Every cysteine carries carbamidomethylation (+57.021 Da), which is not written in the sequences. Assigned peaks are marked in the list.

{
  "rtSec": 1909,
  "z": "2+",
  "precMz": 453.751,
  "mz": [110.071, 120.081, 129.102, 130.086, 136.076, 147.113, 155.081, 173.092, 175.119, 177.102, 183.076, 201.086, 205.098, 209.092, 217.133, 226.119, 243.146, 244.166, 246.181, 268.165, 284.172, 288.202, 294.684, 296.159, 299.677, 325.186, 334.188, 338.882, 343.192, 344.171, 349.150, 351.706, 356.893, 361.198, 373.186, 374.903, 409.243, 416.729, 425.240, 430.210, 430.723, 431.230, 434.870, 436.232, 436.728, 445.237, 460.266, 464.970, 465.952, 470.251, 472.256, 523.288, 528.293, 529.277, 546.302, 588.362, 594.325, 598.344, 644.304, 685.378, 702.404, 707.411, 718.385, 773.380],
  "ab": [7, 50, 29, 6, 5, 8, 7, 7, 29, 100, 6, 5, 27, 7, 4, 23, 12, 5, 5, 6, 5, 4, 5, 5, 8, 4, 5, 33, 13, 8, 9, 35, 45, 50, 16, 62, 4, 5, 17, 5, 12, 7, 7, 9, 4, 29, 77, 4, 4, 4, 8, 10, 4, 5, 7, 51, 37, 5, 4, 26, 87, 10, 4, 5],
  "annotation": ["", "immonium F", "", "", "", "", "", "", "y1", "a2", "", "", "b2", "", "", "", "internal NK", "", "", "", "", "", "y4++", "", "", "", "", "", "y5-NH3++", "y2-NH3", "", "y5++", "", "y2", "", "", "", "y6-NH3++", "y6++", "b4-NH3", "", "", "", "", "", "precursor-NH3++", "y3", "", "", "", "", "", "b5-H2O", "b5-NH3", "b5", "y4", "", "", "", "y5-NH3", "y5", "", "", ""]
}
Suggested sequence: GFNKVWR
Confidence: high
Not ruled out: none close
Modified residues: none | Chemical formula: C43H63N13O9 | Calculated monoisotopic mass: 905.4872 Da | Taxon: Homo sapiens

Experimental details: The sample was obtained from Homo sapiens. The digesting enzyme was trypsin. Precursors were fragmented using HCD.